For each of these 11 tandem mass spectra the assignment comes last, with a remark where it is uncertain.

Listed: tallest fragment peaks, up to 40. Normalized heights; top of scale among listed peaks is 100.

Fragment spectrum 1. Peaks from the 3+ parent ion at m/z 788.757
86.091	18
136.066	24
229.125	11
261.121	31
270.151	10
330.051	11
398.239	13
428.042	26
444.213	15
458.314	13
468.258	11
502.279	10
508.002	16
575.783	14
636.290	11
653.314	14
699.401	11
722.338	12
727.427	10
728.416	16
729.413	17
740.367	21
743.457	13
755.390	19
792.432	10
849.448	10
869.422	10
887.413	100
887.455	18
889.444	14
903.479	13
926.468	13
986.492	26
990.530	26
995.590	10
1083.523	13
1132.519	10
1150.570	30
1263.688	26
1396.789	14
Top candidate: no confident match

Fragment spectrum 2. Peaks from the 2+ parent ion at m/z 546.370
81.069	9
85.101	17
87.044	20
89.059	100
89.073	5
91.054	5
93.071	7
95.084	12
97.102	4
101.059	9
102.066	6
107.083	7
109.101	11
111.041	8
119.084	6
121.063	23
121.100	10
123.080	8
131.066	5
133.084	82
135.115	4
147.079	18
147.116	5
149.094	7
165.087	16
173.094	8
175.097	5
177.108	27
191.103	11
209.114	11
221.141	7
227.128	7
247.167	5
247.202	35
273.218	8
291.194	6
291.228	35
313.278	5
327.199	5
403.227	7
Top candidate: unknown

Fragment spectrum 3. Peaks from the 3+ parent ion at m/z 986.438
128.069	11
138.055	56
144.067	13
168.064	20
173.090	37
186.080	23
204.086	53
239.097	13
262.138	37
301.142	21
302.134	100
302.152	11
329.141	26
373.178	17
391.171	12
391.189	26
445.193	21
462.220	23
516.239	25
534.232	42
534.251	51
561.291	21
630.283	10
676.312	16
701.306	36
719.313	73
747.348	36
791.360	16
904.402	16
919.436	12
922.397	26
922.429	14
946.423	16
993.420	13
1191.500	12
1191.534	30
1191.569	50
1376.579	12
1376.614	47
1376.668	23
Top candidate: unassigned

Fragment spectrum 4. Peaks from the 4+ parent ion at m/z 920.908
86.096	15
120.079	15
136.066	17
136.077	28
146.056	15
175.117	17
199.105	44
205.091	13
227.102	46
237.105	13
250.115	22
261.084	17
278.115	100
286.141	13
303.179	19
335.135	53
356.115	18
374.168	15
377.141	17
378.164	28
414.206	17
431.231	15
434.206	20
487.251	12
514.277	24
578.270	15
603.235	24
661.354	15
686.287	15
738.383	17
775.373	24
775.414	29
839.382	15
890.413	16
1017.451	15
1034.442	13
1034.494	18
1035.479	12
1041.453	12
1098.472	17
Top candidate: none found

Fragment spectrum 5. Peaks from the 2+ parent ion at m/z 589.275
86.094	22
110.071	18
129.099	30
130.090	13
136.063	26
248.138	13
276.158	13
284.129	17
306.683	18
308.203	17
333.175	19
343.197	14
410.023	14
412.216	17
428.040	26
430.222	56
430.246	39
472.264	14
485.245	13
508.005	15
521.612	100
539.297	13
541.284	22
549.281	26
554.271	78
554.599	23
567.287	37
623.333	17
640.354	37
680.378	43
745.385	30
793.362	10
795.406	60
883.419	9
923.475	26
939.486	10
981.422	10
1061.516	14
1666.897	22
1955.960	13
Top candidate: none found

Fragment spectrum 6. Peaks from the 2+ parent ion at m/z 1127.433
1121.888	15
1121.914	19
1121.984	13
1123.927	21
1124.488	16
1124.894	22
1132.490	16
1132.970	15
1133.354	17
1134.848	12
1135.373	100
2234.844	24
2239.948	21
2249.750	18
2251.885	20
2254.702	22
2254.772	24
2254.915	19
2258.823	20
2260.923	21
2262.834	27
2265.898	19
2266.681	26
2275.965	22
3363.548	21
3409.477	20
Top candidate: unassigned

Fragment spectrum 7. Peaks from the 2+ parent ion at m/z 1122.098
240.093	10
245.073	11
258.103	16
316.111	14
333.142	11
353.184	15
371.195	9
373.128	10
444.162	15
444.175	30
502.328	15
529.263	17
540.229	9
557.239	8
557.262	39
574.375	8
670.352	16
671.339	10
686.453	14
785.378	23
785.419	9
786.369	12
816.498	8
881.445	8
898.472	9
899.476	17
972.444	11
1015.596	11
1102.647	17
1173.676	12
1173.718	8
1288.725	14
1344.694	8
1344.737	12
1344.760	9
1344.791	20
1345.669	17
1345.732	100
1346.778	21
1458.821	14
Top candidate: ADEQILDIGDASAQELAEILK picked at isotope +1 90%
Annotated peaks: 557.26 is b5 | 444.18 is b4 | 785.38 is b7 | 529.26 is a5 | 899.48 is b8 M+1 | 670.35 is b6 | 502.33 is y4 | 353.18 is int(EQI-H2O) | 316.11 is b3 | 686.45 is y6 | 898.47 is b8 | 540.23 is b5-NH3 | 371.20 is int(EQI) | 1344.69 is y13 | 881.45 is b8-NH3

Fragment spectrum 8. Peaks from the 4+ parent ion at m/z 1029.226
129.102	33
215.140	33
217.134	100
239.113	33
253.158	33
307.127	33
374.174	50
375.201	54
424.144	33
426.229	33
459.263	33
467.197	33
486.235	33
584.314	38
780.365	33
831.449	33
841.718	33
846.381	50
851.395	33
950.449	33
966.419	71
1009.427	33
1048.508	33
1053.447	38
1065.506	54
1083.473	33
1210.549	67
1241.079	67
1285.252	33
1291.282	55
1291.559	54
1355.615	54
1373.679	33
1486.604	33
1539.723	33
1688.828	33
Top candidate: no reliable match

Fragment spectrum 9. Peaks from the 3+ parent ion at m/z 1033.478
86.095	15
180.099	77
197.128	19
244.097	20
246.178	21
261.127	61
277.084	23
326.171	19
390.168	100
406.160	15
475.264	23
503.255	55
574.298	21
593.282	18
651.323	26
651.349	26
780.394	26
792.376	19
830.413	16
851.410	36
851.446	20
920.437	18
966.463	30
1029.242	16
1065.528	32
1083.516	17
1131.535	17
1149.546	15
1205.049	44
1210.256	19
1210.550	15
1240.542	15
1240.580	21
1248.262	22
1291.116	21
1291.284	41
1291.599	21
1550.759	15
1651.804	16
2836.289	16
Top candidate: unknown

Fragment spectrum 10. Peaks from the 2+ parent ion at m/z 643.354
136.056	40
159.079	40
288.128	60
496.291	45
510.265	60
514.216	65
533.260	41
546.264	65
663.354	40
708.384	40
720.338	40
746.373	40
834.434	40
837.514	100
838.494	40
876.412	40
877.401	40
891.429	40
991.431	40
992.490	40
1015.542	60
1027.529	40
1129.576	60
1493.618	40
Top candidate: none found

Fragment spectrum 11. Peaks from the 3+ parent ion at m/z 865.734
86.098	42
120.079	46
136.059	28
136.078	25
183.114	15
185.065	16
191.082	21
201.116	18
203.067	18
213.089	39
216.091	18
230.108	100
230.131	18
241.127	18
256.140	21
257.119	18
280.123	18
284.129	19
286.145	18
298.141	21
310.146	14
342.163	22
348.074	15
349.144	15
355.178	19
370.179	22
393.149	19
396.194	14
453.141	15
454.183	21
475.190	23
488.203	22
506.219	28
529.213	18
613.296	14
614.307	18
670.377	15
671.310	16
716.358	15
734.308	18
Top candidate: unknown

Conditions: The origin of the sample is Escherichia coli. For digestion, trypsin was used. MS instrument: TripleTOF 5600.